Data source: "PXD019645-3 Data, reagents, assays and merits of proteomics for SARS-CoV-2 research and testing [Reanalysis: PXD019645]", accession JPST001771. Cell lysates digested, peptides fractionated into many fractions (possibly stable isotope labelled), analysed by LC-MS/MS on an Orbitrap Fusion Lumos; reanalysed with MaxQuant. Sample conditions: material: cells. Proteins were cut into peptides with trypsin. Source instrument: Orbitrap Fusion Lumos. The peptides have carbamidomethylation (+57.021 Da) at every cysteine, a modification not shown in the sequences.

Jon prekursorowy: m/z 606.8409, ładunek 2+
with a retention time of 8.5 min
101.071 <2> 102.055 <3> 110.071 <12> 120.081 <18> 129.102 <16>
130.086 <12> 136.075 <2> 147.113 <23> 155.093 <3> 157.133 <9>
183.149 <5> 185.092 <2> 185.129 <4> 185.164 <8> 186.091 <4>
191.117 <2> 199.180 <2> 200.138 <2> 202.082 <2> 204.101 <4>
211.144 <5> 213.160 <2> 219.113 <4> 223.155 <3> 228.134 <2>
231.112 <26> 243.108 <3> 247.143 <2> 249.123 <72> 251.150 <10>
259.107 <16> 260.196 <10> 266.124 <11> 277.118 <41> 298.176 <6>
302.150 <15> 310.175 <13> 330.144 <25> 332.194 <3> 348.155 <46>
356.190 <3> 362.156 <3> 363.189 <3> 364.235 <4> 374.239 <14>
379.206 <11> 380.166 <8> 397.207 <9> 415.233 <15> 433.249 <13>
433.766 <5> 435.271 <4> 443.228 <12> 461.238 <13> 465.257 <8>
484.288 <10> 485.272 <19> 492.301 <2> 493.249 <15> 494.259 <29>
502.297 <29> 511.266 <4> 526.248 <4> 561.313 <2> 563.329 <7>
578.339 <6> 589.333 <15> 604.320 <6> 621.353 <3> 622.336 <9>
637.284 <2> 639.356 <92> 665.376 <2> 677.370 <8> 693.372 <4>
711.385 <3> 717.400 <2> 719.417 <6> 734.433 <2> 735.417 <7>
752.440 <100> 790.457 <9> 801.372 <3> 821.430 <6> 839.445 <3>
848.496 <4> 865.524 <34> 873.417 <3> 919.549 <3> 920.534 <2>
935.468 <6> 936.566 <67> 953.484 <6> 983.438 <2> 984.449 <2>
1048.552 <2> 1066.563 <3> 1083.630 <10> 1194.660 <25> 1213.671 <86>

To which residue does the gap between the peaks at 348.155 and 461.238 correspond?
The residue mass of leucine or isoleucine (L/I) is 113.084, which matches the gap of 113.083.

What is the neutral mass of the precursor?
1211.667 Da = 2 × (m/z − 1.00728).

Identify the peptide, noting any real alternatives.
1) EFAILHQNLK (prob. 99%)

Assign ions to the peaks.
101.07 (Imm-Q) | 102.06 (a1) | 110.07 (Imm-H) | 120.08 (Imm-F) | 129.10 (y1-H2O) | 130.09 (y1-NH3) | 147.11 (y1) | 157.13 (AI-CO internal) | 185.13 (AI internal) | 191.12 (FA-CO internal) | 200.14 (NL-CO internal) | 219.11 (FA internal) | 223.16 (LH-CO internal) | 228.13 (NL internal) | 243.11 (QN internal) | 249.12 (a2) | 251.15 (LH internal) | 259.11 (b2-H2O) | 260.20 (y2) | 266.12 (HQ internal) | 277.12 (b2) | 330.14 (b3-H2O) | 332.19 (FAI internal) | 348.16 (b3) | 356.19 (b6²⁺) | 364.24 (ILH internal) | 374.24 (y3) | 379.21 (LHQ internal) | 380.17 (HQN internal) | 435.27 (AILH internal) | 443.23 (b4-H2O) | 461.24 (b4) | 484.29 (y4-H2O) | 485.27 (y4-NH3) | 493.25 (LHQN internal) | 502.30 (y4) | 622.34 (y5-NH3) | 639.36 (y5) | 693.37 (b6-H2O) | 711.39 (b6) | 735.42 (y6-NH3) | 752.44 (y6) | 821.43 (b7-H2O) | 839.45 (b7) | 848.50 (y7-NH3) | 865.52 (y7) | 935.47 (b8-H2O) | 936.57 (y8) | 953.48 (b8) | 1048.55 (b9-H2O) | 1066.56 (b9) | 1083.63 (y9)

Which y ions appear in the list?
y1, y2, y3, y4, y5, y6, y7, y8 and y9.

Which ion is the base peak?
At m/z 752.440 the ion is y6, which denotes the last 6 residues (LHQNLK), charge 1+.